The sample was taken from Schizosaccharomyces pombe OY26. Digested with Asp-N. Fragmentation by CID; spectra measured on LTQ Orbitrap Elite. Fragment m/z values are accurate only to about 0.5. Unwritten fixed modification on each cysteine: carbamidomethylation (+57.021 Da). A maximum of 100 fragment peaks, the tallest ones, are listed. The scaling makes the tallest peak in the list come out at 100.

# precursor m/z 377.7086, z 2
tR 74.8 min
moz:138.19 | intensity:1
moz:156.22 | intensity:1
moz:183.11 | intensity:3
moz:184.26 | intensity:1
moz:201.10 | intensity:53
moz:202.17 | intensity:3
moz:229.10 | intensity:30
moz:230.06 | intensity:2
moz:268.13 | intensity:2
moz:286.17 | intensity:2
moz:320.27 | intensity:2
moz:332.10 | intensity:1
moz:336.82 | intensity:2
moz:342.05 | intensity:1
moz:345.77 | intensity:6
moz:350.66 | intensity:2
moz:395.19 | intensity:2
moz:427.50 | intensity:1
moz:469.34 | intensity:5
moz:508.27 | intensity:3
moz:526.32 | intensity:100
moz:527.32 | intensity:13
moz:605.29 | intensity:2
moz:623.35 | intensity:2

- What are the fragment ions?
  469.34 is y4, 526.32 is y5, 320.27 is y6 2+, 229.10 is b2, 623.35 is b6, 508.27 is y5-H2O, 605.29 is b6-H2O, 201.10 is a2, 527.32 is y5 M+1

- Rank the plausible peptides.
  DLGSHLI (firm, 99%)

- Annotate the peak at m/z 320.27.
  Ion y6 2+ is the peak at m/z 320.27: the last 6 residues (LGSHLI), charge 2+.

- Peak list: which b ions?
  b2 and b6.